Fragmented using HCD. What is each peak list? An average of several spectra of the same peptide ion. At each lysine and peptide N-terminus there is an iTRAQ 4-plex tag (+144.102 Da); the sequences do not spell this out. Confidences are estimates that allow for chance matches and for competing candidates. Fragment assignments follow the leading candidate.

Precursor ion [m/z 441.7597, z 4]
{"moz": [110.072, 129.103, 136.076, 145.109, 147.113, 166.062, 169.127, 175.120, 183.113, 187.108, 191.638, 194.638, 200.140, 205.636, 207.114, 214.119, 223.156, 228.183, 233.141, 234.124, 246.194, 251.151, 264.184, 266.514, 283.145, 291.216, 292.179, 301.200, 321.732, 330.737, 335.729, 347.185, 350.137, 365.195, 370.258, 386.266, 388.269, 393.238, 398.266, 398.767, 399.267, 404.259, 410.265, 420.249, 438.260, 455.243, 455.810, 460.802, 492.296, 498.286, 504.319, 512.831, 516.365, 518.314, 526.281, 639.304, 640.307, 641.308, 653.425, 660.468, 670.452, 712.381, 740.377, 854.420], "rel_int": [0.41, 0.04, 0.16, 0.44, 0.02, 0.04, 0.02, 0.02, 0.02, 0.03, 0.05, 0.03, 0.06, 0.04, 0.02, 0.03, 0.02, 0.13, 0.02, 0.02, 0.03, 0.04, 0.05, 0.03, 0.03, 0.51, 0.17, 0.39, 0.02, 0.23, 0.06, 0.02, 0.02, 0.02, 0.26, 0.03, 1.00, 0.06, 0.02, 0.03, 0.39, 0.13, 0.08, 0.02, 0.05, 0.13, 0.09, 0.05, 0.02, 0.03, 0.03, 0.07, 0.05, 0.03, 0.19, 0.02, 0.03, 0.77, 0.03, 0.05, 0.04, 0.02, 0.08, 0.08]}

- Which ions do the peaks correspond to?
  291.216 → y1+
388.269 → y2+
194.638 → y2++
660.468 → y3+
330.737 → y3++
399.267 → y4++
266.514 → y4+++
455.810 → y5++
512.831 → y6++
292.179 → b1+
455.243 → b2+
526.281 → b3+
641.308 → b4+
740.377 → b5+
854.420 → b6+
370.258 → y2-H2O+
504.319 → y6-NH3++
264.184 → a1+
498.286 → a3+
712.381 → a5+
214.119 → internal-VN
223.156 → internal-IH-CO
251.151 → internal-IH
350.137 → internal-YAD
365.195 → internal-NIH
410.265 → internal-HK
110.072 → imm. H
136.076 → imm. Y
145.109 → cleaved tag

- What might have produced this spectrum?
  FYADVNIHKPK [99%]

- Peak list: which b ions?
  b1, b2, b3, b4, b5 and b6.

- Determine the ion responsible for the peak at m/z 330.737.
  The peak at m/z 330.737 is the ion y3++, which here means the last 3 residues (KPK), charge 2+.